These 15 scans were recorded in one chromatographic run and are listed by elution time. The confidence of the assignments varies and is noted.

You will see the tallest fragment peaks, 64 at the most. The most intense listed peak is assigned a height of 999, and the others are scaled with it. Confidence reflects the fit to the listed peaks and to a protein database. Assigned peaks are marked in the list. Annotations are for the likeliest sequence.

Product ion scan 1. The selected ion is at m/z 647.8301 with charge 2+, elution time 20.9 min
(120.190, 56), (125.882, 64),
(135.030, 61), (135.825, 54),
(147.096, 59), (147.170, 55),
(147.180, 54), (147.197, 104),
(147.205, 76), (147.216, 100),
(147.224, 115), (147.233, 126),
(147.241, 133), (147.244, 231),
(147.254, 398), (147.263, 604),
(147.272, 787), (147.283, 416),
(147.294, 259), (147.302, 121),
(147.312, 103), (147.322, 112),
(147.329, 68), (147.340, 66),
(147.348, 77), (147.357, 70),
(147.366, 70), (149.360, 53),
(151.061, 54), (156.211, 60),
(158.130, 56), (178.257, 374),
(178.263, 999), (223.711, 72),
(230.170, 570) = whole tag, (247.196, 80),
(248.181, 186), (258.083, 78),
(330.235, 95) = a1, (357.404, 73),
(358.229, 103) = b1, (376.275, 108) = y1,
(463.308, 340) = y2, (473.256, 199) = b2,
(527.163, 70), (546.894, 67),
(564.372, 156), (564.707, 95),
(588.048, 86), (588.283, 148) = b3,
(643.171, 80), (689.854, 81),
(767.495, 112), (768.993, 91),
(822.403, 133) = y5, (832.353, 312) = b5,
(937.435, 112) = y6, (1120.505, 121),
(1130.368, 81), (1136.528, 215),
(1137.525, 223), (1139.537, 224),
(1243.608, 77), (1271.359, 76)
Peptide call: (+229.16)-QDDEDSK(+229.16) - 90%
Explained intensity: 20%
Cleavages seen: 5 of 6
Protein match: Pumilio homolog 2 isoform X1 (Pum2, A0A9J7GC90)
Residues: 148-154

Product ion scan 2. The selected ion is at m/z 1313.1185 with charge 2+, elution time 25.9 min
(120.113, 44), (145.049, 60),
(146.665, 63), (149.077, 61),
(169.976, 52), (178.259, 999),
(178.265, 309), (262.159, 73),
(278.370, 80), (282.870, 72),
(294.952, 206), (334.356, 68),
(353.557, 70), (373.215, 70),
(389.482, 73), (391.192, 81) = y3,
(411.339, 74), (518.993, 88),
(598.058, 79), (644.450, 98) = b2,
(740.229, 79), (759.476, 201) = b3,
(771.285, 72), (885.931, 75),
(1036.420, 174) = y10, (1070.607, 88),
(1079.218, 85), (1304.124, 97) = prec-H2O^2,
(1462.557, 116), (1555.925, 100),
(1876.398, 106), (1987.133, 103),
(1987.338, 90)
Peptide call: (+229.16)-K(+229.16)GDVEGSQSQDEGEGSGESER - 60%; else something unlisted - 40%

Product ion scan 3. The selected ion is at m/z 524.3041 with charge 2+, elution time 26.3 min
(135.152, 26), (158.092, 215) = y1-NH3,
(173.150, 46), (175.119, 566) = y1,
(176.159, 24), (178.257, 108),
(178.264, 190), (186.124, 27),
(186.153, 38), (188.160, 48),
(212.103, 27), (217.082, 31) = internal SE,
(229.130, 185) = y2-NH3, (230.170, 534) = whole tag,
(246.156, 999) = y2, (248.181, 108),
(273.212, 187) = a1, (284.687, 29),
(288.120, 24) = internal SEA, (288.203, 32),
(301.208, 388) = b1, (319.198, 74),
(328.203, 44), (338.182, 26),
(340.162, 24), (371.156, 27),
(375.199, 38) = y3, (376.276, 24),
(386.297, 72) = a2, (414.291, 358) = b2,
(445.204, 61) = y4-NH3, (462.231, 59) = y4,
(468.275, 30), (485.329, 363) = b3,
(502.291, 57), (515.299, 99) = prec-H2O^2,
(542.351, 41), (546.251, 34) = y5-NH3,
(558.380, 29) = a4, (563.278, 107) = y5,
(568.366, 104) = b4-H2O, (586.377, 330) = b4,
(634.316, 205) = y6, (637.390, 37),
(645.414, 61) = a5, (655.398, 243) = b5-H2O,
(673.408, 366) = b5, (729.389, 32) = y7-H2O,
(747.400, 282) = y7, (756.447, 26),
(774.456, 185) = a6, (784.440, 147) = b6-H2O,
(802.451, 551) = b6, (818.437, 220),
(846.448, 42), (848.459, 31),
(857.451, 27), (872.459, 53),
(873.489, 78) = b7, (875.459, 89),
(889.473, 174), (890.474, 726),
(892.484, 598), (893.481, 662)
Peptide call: (+229.16)-ALATSEAR - 99%
Explained intensity: 65%
Cleavages seen: 7 of 7

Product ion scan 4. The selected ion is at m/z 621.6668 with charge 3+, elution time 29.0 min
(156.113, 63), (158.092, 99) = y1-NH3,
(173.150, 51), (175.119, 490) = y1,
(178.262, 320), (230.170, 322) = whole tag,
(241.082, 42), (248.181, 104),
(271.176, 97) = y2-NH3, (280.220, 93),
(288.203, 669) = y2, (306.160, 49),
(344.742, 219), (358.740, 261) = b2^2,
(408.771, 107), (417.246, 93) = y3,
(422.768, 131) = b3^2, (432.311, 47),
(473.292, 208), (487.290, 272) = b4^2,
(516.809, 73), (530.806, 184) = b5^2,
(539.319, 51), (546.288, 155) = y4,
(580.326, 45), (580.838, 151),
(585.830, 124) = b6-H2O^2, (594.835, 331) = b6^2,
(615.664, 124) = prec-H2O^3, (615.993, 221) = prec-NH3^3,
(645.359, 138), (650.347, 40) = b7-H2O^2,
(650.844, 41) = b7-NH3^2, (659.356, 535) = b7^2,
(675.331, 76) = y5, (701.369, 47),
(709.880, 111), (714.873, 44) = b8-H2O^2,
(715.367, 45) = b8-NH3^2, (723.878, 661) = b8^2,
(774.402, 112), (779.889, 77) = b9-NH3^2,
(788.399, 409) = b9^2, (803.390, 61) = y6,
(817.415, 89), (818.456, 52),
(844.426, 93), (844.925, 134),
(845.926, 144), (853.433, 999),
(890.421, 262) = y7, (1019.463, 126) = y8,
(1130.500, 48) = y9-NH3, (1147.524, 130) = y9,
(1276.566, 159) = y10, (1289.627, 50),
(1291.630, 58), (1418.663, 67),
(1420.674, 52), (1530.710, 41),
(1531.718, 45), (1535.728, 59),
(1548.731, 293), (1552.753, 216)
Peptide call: (+229.16)-K(+229.16)EQESQEEELR - 99%
Explained intensity: 59%
Cleavages seen: 10 of 10

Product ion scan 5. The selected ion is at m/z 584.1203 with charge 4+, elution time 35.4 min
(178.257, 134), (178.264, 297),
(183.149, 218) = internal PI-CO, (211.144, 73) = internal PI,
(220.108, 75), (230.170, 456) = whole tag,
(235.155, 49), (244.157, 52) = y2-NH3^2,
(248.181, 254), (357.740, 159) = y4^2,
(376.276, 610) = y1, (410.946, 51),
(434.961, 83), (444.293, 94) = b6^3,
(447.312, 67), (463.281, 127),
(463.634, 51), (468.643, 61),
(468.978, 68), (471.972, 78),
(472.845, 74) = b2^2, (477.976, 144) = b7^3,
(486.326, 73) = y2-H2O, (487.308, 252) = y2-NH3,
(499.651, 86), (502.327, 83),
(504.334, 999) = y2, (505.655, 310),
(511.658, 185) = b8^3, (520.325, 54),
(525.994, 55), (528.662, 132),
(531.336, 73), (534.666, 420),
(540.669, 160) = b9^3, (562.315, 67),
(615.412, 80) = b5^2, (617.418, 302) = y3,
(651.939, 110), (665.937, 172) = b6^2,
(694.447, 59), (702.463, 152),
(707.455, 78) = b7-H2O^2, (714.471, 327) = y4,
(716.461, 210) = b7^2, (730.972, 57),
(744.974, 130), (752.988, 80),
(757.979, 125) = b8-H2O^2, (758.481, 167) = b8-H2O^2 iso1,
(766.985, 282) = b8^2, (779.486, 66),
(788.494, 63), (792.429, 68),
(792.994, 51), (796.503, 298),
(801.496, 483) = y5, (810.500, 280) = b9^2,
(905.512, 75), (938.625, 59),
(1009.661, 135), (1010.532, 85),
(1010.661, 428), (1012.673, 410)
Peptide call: (+229.16)-K(+229.16)K(+229.16)PSTTTTSPIQK(+229.16) - 99%
Explained intensity: 55%
Cleavages seen: 9 of 12

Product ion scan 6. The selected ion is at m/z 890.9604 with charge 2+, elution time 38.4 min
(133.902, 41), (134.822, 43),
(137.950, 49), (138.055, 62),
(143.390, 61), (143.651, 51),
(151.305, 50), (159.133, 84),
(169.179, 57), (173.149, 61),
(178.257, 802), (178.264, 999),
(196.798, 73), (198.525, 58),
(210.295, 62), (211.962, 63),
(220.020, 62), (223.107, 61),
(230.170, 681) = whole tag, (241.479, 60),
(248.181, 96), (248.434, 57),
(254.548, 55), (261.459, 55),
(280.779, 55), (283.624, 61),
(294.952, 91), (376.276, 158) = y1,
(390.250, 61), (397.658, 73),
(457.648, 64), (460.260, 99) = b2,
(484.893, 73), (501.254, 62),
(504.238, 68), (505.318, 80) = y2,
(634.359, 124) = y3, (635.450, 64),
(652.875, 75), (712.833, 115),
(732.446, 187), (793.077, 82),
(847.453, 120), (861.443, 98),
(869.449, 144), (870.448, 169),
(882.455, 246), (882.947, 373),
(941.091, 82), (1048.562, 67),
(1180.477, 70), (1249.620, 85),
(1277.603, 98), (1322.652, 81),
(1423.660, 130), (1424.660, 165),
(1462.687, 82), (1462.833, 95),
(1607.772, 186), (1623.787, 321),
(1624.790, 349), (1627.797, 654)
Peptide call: (+229.16)-TEWSREEEEK(+229.16) - 90%
Explained intensity: 13%
Cleavages seen: 4 of 9

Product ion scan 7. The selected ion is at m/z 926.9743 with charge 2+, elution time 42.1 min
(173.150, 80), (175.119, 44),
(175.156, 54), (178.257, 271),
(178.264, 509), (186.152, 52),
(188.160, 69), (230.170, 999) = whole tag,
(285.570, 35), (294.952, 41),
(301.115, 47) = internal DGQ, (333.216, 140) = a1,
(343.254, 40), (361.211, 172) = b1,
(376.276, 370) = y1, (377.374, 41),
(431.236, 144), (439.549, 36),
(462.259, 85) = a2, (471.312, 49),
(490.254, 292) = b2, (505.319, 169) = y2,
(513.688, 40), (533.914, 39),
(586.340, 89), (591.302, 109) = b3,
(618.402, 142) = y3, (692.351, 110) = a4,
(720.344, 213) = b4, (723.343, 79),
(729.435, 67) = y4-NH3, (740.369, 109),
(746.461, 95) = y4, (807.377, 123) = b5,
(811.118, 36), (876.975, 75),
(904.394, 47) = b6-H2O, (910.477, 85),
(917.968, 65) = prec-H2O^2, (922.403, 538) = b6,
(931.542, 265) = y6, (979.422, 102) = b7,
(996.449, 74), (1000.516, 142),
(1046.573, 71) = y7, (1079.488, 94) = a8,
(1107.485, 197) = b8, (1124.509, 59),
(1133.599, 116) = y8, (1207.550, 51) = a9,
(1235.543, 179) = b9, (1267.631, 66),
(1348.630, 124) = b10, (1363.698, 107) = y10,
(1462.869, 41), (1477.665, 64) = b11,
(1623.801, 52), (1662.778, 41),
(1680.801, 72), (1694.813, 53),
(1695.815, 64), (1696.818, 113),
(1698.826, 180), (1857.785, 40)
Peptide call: (+229.16)-METESDGQQLEK(+229.16) - 99%
Explained intensity: 63%
Cleavages seen: 11 of 11

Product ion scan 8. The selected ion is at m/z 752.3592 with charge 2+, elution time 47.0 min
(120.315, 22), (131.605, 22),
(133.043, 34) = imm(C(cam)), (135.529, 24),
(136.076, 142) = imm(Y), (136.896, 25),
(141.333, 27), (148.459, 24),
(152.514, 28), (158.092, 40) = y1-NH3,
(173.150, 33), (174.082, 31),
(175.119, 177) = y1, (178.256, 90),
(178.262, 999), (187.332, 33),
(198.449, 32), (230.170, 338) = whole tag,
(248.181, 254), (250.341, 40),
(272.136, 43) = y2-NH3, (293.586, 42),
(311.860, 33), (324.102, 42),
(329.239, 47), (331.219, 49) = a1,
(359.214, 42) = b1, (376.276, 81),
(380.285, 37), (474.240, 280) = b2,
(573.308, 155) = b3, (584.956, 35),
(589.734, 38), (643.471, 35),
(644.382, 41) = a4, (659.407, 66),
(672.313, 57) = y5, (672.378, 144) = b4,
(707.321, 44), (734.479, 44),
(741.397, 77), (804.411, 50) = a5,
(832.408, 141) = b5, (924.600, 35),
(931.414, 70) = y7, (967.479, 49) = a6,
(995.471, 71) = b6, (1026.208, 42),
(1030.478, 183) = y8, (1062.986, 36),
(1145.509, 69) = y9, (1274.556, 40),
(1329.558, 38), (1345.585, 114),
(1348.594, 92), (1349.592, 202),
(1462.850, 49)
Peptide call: (+229.16)-EDVVC(+57.02)YYGNR - 99%
Explained intensity: 42%
Cleavages seen: 7 of 9

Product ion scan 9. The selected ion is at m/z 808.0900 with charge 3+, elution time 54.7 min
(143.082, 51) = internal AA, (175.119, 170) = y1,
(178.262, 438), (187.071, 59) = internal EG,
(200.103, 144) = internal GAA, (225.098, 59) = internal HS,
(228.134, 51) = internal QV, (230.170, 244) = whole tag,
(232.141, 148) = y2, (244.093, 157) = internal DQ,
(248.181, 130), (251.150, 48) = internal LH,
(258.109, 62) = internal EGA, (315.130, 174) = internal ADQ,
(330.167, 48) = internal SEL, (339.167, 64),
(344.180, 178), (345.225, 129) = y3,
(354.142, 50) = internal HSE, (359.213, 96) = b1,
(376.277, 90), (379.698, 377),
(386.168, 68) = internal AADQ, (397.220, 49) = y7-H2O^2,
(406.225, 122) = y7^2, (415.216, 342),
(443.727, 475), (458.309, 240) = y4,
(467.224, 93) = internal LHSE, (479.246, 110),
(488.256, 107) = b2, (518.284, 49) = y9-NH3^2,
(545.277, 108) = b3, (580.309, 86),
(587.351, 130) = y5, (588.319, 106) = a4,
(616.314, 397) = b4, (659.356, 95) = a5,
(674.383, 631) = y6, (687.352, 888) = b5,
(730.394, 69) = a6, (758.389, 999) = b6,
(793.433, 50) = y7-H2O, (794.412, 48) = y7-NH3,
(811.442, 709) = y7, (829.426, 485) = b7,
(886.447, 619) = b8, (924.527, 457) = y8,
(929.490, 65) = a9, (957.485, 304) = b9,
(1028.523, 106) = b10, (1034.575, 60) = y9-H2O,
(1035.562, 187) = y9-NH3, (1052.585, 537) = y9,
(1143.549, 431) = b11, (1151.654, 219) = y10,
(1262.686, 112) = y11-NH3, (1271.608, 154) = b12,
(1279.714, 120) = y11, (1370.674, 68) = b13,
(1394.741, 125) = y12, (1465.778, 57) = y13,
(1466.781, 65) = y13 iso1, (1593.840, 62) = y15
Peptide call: (+229.16)-EEGAAAAGAADQVQLHSELLGR - 99%
Explained intensity: 83%
Cleavages seen: 21 of 21

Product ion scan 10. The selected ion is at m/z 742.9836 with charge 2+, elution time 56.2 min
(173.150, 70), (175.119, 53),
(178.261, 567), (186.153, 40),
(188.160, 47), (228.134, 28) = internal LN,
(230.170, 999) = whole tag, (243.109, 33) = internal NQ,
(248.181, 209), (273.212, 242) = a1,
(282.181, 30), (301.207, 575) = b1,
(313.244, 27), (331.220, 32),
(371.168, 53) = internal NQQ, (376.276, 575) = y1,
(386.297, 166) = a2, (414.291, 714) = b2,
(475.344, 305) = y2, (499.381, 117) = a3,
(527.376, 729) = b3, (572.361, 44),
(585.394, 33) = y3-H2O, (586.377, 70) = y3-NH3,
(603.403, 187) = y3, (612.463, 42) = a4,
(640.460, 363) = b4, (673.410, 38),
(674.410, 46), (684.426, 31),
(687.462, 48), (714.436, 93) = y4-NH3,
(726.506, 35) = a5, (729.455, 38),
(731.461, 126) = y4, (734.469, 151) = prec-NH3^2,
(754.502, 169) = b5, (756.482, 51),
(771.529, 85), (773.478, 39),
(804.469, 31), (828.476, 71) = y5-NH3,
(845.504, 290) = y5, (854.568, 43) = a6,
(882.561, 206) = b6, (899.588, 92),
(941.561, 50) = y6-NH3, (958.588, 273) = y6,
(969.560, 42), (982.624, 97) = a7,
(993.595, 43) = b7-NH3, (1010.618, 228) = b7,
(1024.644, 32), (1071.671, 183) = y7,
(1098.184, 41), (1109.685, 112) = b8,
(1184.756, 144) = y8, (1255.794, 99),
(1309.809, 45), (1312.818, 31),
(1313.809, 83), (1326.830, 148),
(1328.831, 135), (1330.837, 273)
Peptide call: (+229.16)-ALLLNQQVK(+229.16) - 99%
Explained intensity: 75%
Cleavages seen: 8 of 8

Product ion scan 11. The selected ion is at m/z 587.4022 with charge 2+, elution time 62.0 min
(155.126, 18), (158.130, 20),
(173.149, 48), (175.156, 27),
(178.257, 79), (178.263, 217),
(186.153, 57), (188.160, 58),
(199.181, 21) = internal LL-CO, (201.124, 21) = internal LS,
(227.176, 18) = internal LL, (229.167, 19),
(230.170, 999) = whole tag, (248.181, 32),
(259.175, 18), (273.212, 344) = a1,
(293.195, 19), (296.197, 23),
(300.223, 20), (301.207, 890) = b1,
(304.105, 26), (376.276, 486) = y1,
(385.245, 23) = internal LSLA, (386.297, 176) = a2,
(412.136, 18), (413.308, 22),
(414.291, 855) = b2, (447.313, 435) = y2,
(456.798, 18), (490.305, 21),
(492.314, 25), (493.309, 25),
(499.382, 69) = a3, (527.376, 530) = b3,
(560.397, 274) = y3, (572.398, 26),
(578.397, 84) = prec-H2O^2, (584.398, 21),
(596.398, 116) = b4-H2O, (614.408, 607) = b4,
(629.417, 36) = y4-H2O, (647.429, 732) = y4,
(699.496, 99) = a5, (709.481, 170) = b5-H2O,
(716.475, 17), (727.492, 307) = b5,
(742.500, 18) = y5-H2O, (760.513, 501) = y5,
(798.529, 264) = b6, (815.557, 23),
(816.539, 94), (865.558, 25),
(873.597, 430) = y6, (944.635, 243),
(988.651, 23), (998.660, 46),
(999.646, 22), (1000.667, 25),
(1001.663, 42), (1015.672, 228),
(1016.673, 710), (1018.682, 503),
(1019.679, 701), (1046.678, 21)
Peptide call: (+229.16)-ALLSLAK(+229.16) - 99%
Explained intensity: 70%
Cleavages seen: 6 of 6

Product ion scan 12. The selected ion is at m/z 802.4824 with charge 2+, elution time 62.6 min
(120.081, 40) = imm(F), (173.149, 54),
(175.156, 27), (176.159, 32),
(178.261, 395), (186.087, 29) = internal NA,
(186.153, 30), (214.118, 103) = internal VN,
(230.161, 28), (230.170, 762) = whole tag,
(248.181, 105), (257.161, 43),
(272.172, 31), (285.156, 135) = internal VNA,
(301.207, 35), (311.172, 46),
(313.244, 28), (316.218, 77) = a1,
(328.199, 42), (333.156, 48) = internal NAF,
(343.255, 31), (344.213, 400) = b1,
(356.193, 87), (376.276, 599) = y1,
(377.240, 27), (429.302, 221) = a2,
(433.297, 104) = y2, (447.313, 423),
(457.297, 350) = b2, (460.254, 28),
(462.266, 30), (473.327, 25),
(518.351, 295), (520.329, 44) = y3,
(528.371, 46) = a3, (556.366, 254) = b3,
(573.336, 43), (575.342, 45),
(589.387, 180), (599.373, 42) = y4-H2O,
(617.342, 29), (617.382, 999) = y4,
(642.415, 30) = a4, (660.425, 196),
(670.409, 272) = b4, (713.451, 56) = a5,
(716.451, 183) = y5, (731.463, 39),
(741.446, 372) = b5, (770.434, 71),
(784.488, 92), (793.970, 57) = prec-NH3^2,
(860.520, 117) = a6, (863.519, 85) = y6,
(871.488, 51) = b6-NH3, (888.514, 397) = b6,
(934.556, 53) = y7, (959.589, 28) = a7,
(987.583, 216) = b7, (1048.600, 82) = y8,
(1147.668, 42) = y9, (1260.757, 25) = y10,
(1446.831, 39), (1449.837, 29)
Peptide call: (+229.16)-NLVNAFVPSGK(+229.16) - 99%
Explained intensity: 71%
Cleavages seen: 10 of 10
Protein match: Acid ceramidase (Asah1, A0A9J7EZ11)
Residues: 137-147

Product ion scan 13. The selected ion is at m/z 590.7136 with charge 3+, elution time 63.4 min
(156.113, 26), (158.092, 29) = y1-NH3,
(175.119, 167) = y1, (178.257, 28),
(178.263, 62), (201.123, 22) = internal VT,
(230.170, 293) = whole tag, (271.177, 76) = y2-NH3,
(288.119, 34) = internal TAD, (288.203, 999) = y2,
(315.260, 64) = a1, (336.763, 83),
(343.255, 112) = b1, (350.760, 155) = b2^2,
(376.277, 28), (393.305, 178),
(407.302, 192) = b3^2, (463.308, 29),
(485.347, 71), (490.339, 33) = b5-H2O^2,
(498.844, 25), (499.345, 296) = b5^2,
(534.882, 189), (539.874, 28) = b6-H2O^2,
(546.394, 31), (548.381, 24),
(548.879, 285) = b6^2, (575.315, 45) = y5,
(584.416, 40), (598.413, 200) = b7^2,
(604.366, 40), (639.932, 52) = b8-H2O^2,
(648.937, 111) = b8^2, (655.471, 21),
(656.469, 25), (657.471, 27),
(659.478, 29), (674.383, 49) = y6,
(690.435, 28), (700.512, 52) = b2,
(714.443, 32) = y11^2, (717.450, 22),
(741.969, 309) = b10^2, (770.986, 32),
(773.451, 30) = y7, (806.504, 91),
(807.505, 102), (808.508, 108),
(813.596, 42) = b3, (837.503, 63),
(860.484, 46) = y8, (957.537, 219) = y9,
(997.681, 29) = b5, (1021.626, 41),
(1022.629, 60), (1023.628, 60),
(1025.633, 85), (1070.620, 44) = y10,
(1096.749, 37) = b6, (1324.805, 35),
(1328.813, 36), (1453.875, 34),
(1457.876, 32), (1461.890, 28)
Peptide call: (+229.16)-LK(+229.16)LPSVVTADLR - 99%
Explained intensity: 69%
Cleavages seen: 10 of 11
Protein match: Electron transfer flavoprotein subunit beta (Etfb, G3IDB9)
Residues: 175-186

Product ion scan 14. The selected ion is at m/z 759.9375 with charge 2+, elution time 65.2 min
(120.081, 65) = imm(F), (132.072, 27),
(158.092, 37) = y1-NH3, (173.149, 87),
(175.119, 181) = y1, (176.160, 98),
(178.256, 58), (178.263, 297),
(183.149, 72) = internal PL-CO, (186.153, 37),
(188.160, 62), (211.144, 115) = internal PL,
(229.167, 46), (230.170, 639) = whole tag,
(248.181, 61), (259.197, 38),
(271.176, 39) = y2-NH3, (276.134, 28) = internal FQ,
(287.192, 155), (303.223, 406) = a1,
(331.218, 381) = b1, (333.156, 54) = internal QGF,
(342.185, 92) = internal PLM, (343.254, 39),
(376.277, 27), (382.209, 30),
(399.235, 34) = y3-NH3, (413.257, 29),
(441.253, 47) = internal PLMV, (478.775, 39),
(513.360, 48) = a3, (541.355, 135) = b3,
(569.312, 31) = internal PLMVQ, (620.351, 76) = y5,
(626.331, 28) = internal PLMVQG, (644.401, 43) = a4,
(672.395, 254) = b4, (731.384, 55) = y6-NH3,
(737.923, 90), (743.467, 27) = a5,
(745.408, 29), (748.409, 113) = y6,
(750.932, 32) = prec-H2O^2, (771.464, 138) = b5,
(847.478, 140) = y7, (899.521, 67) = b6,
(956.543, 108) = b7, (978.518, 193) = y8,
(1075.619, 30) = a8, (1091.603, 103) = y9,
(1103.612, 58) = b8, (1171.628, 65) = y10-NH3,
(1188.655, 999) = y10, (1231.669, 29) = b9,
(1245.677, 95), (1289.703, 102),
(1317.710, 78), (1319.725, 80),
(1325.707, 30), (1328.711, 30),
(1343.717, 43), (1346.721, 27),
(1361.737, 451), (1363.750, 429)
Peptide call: (+229.16)-TPLMVQGFQLR - 99%
Explained intensity: 65%
Cleavages seen: 10 of 10

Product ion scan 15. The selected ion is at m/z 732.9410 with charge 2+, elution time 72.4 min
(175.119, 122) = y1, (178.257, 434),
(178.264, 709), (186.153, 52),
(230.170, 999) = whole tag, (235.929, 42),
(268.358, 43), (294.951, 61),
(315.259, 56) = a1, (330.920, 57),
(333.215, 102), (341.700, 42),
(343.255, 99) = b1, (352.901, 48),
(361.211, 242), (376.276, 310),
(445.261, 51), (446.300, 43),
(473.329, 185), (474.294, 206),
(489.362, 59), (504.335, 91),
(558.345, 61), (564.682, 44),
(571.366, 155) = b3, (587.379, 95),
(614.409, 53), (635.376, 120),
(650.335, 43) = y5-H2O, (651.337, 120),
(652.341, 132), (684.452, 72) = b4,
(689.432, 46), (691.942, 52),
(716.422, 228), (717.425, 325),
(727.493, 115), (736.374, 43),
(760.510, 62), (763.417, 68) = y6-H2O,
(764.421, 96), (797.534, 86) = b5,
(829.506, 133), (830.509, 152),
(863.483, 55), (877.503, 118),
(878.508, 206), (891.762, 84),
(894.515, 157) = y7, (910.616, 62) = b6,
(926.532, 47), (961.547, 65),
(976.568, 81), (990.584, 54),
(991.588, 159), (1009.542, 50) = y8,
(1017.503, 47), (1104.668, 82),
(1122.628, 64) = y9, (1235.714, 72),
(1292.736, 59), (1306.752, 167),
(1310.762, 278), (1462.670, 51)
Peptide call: (+229.16)-LLDLLLNHER - 90%
Explained intensity: 24%
Cleavages seen: 7 of 9
Probable co-eluting peptide: (+229.16)-MILEIMQK(+229.16) (2+), giving 376.276 = y1, 474.294 = b2, 504.335 = y2, 587.379 = b3, 635.376 = y3, 716.422 = b4, 829.506 = b5, 877.503 = y5, 990.584 = y6

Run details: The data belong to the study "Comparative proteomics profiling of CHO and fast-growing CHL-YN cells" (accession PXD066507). The sample was taken from Cricetulus griseus. Recorded for this sample: tmt channels: CHO-K1-IgG cells, CHL-YN-IgG cells, lung tissue (triplicates); fraction: 23. Cleaved with trypsin. Instrument = Orbitrap Fusion Lumos; fragmentation = HCD.